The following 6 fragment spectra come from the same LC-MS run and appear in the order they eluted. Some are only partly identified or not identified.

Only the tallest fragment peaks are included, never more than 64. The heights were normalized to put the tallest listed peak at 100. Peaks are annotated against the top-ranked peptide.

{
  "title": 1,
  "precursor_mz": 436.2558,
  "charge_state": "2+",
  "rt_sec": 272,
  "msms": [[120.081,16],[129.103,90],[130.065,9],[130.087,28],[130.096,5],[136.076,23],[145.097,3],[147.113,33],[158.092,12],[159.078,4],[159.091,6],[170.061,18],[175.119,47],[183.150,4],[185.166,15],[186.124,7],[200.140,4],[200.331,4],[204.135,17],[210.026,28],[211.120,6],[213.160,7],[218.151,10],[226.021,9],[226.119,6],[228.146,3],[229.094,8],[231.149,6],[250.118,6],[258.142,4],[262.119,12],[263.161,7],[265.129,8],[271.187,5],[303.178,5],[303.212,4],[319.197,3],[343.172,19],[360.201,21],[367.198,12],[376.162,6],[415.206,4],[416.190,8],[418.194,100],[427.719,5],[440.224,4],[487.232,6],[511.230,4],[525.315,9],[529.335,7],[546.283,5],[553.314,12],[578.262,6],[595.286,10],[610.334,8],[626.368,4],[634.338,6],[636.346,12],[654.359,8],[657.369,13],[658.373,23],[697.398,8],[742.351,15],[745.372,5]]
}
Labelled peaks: 147.113 -> y(1) +K | 218.151 -> y(2) +A | 319.197 -> y(3) +T | 529.335 -> y(5) +PI | 228.146 -> b(2) +AR | 343.172 -> b(3) +D | 440.224 -> b(4) +P | 553.314 -> b(5) +I | 654.359 -> b(6) +T | 129.103 -> y(1)-H2O | 130.087 -> y(1)-NH3 | 200.140 -> y(2)-H2O | 211.120 -> b(2)-NH3 | 636.346 -> b(6)-H2O | 525.315 -> a(5)
Suggested sequence: ARDPITAK [85%]
Formula: C37H66N12O12 | Precursor neutral mass: 870.497 Da

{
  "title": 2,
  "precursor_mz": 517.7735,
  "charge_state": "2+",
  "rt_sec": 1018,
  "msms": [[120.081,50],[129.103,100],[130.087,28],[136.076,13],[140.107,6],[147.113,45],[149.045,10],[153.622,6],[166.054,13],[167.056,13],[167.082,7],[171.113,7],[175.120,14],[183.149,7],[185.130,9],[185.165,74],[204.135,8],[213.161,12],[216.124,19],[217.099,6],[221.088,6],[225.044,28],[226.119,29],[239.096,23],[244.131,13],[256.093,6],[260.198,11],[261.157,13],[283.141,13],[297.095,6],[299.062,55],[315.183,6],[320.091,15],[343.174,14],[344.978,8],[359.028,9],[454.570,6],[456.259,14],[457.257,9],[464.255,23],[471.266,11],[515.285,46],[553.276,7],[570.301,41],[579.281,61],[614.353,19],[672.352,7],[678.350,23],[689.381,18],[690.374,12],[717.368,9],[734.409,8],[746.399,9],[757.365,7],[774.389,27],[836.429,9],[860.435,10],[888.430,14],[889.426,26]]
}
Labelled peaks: 147.113 -> y(1) +K | 261.157 -> y(2) +N | 579.281 -> y(5) +NFG | 343.174 -> b(3) +RGE | 456.259 -> b(4) +I | 570.301 -> b(5) +N | 717.368 -> b(6) +F | 774.389 -> b(7) +G | 888.430 -> b(8) +N | 129.103 -> y(1)-H2O | 130.087 -> y(1)-NH3 | 244.131 -> y(2)-NH3 | 860.435 -> y(8)-H2O | 553.276 -> b(5)-NH3 | 757.365 -> b(7)-NH3 | 315.183 -> a(3) | 746.399 -> a(7) | 120.081 -> imm(F)
Suggested sequence: RGEINFGNK [95%]
Formula: C44H71N15O14 | Precursor neutral mass: 1033.532 Da

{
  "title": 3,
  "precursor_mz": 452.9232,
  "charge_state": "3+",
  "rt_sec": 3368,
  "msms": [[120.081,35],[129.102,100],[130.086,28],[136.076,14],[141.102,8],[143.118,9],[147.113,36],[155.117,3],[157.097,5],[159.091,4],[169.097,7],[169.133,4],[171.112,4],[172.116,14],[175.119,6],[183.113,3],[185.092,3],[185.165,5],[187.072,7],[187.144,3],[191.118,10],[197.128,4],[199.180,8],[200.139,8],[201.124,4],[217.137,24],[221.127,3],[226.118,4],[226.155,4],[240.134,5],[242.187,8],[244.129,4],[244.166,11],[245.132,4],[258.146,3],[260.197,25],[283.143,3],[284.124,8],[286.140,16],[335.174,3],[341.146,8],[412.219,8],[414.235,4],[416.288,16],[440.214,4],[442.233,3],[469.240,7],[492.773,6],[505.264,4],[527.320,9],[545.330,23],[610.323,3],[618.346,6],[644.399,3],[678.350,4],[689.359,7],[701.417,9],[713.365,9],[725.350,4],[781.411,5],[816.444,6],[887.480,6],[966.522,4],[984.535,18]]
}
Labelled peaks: none
Suggested sequence: unidentified
Precursor neutral mass: 1355.748 Da

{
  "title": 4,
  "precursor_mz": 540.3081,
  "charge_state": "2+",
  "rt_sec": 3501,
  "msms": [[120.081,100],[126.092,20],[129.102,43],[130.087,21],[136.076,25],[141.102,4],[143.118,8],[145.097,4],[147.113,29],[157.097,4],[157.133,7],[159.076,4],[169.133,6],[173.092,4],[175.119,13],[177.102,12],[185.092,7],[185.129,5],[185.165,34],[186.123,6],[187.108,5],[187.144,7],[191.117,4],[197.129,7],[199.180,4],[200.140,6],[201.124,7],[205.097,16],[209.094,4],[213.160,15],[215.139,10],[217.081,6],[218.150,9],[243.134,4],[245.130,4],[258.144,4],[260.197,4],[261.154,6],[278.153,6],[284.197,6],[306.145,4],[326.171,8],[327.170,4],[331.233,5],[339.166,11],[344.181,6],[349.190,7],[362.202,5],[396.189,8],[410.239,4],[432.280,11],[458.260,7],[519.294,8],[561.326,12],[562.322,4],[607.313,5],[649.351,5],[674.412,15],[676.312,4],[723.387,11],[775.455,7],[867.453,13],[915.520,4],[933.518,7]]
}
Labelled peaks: 147.113 -> y(1) +K | 261.154 -> y(2) +N | 362.202 -> y(3) +T | 562.322 -> y(5) +SL | 649.351 -> y(6) +S | 867.453 -> y(8) +AF | 213.160 -> b(2) +IV | 284.197 -> b(3) +A | 933.518 -> b(9) | 129.102 -> y(1)-H2O | 130.087 -> y(1)-NH3 | 458.260 -> y(4)-NH3 | 185.165 -> a(2) | 120.081 -> imm(F)
Suggested sequence: IVAFSSLTNK [90%]
Formula: C49H82N12O15 | Precursor neutral mass: 1078.602 Da
Another precursor seems to contribute: FGTTIETLAK, charge 2, m/z 540.80; its peaks: 205.097 -> b(2) | 218.150 -> y(2) | 306.145 -> b(3) | 331.233 -> y(3) | 432.280 -> y(4) | 561.326 -> y(5) | 674.412 -> y(6) | 775.455 -> y(7)

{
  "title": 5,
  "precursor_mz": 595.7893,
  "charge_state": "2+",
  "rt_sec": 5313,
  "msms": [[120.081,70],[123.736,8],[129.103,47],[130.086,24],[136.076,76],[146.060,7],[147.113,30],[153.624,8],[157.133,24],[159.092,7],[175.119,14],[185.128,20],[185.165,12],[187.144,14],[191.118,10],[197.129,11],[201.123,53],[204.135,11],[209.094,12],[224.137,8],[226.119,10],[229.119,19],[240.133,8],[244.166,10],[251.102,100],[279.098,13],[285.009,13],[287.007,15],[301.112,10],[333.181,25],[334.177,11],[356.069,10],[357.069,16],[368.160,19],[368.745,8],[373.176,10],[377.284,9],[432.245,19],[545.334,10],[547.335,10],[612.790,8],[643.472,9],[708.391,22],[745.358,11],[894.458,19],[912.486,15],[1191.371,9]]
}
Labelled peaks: 147.113 -> y(1) +K | 333.181 -> y(3) +GE | 432.245 -> y(4) +V | 545.334 -> y(5) +I | 708.391 -> y(6) +Y | 912.486 -> y(8) +GF | 279.098 -> b(2) +DY | 129.103 -> y(1)-H2O | 130.086 -> y(1)-NH3 | 894.458 -> y(8)-H2O | 251.102 -> a(2) | 368.160 -> YGF internal | 120.081 -> imm(F) | 136.076 -> imm(Y)
Suggested sequence: DYGFYIVGEK [95%]
Formula: C57H79N11O17 | Precursor neutral mass: 1189.564 Da

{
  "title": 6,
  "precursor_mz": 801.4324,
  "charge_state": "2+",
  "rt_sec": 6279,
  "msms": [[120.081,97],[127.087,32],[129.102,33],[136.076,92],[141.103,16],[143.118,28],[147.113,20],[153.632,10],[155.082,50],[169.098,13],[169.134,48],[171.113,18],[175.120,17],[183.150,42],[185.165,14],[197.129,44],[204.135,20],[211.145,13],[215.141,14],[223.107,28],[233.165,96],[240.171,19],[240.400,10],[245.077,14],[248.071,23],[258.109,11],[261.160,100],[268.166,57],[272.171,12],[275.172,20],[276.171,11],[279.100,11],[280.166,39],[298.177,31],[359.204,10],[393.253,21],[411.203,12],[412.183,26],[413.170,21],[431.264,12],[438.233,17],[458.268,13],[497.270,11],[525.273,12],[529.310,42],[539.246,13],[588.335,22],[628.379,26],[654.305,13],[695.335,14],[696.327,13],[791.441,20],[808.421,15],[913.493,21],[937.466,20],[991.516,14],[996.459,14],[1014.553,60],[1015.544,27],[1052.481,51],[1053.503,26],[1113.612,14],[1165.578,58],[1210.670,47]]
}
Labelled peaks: 147.113 -> y(1) +K | 588.335 -> y(5) | 913.493 -> y(8) +IPD | 1014.553 -> y(9) +T | 1113.612 -> y(10) +V | 1210.670 -> y(11) +P | 261.160 -> b(2) +FL | 129.102 -> y(1)-H2O | 233.165 -> a(2) | 280.166 -> PVT-H2O internal | 298.177 -> PVT internal | 412.183 -> PDAQ internal | 654.305 -> PDAQLE internal | 120.081 -> imm(F)
Suggested sequence: FLMPVTIPDAQLEK [90%]
Formula: C74H120N16O21S | Precursor neutral mass: 1600.850 Da

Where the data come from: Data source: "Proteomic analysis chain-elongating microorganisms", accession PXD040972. Digestion: trypsin. Fragment spectra were generated by HCD and measured on Q Exactive.